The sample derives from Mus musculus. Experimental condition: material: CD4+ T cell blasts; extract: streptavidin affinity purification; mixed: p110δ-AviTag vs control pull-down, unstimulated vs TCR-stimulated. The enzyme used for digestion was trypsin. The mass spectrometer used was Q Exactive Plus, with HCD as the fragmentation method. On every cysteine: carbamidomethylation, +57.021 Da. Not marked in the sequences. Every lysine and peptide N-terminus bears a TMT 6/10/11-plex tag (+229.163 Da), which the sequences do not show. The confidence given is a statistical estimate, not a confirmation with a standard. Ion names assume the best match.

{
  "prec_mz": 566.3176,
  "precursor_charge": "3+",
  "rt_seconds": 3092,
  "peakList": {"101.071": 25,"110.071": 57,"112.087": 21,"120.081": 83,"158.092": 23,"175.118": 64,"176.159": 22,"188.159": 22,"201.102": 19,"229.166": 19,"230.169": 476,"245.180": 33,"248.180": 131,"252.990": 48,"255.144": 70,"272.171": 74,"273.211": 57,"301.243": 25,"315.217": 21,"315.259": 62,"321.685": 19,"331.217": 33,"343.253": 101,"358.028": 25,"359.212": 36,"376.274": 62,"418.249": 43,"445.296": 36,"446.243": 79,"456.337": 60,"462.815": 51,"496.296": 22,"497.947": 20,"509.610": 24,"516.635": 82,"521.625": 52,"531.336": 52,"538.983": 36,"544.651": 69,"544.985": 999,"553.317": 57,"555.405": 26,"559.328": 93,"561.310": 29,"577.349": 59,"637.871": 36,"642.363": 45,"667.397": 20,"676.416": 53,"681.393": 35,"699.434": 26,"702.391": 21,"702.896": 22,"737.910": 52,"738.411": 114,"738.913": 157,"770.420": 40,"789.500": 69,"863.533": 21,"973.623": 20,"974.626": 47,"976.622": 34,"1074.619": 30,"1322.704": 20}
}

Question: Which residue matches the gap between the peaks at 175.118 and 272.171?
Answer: A gap of 97.053 fits proline (P), residue mass 97.053.

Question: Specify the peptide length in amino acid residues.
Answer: 10 residues long.

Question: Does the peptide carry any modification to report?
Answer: Yes. The peptide carries the following: oxidation on M4.

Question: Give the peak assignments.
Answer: 101.071 [imm(Q)] | 112.087 [imm(R-NH3)] | 120.081 [imm(F)] | 158.092 [y1-NH3] | 175.118 [y1] | 230.169 [intact tag] | 255.144 [y2-NH3] | 272.171 [y2] | 315.217 [y3++] | 331.217 [a1] | 359.212 [b1] | 418.249 [a2] | 446.243 [b2] | 496.296 [y6++] | 531.336 [a3] | 544.985 [prec-CH4SO+++] | 559.328 [b3] | 642.363 [b4-CH4SO] | 699.434 [y4-NH3] | 770.420 [b5-CH4SO] | 863.533 [y5] | 1074.619 [y7-CH4SO]

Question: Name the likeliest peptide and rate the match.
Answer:
1. ESLM[Oxidation]QFSKPR, probability 99%